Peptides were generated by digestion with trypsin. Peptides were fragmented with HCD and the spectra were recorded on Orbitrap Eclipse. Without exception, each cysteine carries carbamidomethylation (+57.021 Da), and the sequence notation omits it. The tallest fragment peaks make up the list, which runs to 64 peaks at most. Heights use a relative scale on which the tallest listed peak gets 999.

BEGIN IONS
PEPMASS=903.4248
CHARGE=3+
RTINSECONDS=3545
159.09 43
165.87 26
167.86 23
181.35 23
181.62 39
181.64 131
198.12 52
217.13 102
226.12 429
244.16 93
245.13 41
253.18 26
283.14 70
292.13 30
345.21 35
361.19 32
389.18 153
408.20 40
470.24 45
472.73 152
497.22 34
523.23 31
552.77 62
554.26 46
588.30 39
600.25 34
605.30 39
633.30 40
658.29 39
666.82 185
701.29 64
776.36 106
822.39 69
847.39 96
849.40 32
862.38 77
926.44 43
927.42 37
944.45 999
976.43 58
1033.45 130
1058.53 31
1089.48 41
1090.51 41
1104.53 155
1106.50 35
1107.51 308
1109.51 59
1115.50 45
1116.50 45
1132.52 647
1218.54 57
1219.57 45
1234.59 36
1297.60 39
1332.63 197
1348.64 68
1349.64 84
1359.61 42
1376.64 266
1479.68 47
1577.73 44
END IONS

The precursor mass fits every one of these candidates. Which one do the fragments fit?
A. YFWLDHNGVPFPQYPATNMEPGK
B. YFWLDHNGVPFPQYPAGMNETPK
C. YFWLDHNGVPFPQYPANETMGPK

Answer: B
The number of matched b and y ions is 15 for A, 18 for B and 16 for C.

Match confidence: near certain, 99%
Fragment matches:
ion	m/z
y2+	244.16
y3+	345.21
y5+	588.30
y7+	776.36
y8+	847.39
y9+	944.45
y9++	472.73
y10+	1107.51
y10++	554.26
y12+	1332.63
y12++	666.82
y13+	1479.68
b3+	497.22
b6+	862.38
b7+	976.43
b8+	1033.45
b9+	1132.52
b11+	1376.64
y9-H2O+	926.44
y9-NH3+	927.42
y11-NH3+	1218.54
y12-NH3++	658.29
b9-NH3+	1115.50
b11-NH3+	1359.61
a2+	283.14
a9+	1104.53
a11+	1348.64
int. PQ-CO	198.12
int. PF-CO	217.13
int. PQ	226.12
int. PF	245.13
int. QY	292.13
int. PQY	389.18
int. HNGV	408.20
int. PFPQ	470.24
int. PFPQY	633.30
immonium W	159.09
b9-NH3+ iso1	1116.50
a11+ iso1	1349.64